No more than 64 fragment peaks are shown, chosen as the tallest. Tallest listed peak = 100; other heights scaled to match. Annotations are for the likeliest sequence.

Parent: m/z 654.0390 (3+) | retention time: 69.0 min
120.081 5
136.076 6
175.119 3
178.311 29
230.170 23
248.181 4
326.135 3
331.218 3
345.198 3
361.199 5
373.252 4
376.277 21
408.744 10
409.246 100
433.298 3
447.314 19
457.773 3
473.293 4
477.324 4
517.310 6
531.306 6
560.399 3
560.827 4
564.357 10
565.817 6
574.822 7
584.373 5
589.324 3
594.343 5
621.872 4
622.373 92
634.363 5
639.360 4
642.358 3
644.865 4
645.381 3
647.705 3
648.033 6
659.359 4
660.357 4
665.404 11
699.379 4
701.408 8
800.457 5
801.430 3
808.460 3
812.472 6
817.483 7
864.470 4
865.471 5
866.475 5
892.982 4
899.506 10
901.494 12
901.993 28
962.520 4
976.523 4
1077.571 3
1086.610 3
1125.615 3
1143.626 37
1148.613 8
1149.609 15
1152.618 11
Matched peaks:
376.277  y(1) +K[TMT6plex]
477.324  y(2) +T
564.357  y(3) +S
665.404  y(4) +T
812.472  y(5) +F
899.506  y(6) +S
1143.626  y(8) +PF
808.460  y(10)^2 +K[TMT6plex]D
345.198  b(1) +[TMT6plex]-D
817.483  b(3) +K[TMT6plex]D
409.246  b(3)^2
457.773  b(4)^2 +P
531.306  b(5)^2 +F
574.822  b(6)^2 +S
1125.615  y(8)-18
800.457  b(3)-17
565.817  b(6)-18^2
648.033  prec-18^3
473.293  int. K[TMT6plex]D
120.081  Imm-F
230.170  intact tag
Potential peptides:
1. [TMT6plex]-DK[TMT6plex]DPFSFTSTK[TMT6plex], 0.99
Mods: a TMT 6/10/11-plex tag on the N-terminus, a TMT 6/10/11-plex tag on K2 and a TMT 6/10/11-plex tag on K11; Molecular formula: C81[13C]12H145N16[15N]3O26; Monoisotopic mass: 1959.0922 Da; Mass error: +1.5 ppm

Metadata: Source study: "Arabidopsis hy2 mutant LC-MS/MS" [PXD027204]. The sample was sourced from Arabidopsis thaliana. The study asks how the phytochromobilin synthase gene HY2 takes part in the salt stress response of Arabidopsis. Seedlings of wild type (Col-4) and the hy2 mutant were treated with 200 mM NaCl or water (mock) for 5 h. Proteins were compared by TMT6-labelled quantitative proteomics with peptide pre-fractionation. Sample details: strain: Col-4; material: seedlings; genotype: wild type; medium: half-strength Murashige and Skoog, 1% sucrose, agar; fraction: 5. Protease used: trypsin. Data were collected with HCD fragmentation on Orbitrap Fusion Lumos.